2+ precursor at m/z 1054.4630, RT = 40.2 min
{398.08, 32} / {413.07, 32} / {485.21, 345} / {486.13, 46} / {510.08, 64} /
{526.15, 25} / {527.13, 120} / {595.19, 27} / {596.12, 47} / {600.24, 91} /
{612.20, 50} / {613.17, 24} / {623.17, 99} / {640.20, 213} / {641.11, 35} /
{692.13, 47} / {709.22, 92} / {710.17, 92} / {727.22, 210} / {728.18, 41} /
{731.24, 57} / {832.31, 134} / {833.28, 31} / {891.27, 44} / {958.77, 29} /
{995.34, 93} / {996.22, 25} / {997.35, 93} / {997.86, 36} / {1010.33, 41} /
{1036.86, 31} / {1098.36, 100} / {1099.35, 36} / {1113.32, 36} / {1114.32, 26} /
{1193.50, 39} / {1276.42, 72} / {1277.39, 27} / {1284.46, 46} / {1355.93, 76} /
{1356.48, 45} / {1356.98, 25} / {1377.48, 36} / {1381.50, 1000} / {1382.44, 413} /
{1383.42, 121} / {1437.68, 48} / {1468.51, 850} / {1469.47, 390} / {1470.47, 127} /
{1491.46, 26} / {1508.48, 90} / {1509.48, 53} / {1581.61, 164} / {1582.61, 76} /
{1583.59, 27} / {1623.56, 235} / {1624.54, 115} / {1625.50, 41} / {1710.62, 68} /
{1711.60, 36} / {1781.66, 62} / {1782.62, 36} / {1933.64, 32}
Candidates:
1. NPDAEISPWCYTMDPNVR - 99%
Mods: none
Formula: C91H134N24O30S2
Calculated monoisotopic mass: 2106.9139 Da
Precursor error: -1.2 ppm
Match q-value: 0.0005
Protein: Apolipoprotein(a) (LPA, P08519)
Stretches of unproven order: P2-D3, P15-V17
Explained peaks: b4 398.08, y4 485.21, y4 isotope 486.13, b5-NH3 510.08, b5 527.13, y5 600.24, a6 612.20, b6-NH3 623.17, b6 640.20, b6 isotope 641.11, b7-H2O 709.22, b7-NH3 710.17, b7 727.22, b7 isotope 728.18, y6 731.24, y7 832.31, y7 isotope 833.28, y15++ 891.27, y8 995.34, y8 isotope 996.22, y17++ 997.35, b9 1010.33, y9 1098.36, y9 isotope 1099.35, b10 1113.32, b10 isotope 1114.32, b11 1276.42, b11 isotope 1277.39, y10 1284.46, b12 1377.48, y11 1381.50, y11 isotope 1382.44, y12 1468.51, y12 isotope 1469.47, b13-NH3 1491.46, b13 1508.48, b13 isotope 1509.48, y13 1581.61, y13 isotope 1582.61, b14 1623.56, b14 isotope 1624.54, y14 1710.62, y14 isotope 1711.60, y15 1781.66, y15 isotope 1782.62, b17 1933.64

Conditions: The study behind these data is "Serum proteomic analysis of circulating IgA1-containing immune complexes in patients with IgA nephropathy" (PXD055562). Sample: Homo sapiens. Protease: trypsin. Instrument of acquisition: LTQ Orbitrap Velos. Fragment m/z values are accurate only to about 0.5.